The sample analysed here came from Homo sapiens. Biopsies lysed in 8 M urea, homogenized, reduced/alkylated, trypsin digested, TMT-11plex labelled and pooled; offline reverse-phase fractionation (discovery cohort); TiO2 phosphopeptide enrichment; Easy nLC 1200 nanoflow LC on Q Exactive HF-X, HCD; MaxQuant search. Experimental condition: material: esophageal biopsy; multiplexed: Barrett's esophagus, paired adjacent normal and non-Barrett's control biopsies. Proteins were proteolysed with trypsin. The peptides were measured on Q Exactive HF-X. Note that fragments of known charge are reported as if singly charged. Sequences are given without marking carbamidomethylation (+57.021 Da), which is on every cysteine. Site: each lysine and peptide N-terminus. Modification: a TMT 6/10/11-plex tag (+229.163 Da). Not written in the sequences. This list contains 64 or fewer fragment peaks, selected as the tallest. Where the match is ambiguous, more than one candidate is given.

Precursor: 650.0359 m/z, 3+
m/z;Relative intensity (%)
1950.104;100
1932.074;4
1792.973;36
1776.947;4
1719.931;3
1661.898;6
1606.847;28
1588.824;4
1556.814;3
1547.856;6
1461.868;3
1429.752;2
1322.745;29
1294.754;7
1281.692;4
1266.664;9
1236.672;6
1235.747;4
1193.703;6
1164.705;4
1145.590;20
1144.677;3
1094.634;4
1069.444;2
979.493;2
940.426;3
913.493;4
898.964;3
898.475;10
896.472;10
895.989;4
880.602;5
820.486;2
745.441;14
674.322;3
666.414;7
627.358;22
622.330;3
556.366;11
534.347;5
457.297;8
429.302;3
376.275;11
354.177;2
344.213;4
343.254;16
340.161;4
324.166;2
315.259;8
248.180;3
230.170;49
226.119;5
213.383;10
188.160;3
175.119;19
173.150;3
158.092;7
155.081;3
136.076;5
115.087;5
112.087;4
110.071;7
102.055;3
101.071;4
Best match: LPSRPGAQGVEPQNLR (0.60)
Observed mass: 1947.086 Da
Assignments:
101.07: Q immonium
102.06: E immonium
112.09: R-NH3 immonium
158.09: y1-NH3
175.12: y1
230.17: intact tag
315.26: a1
343.25: b1
627.36: y5
666.41: b4-NH3
820.49: b6-NH3
1588.82: y15-NH3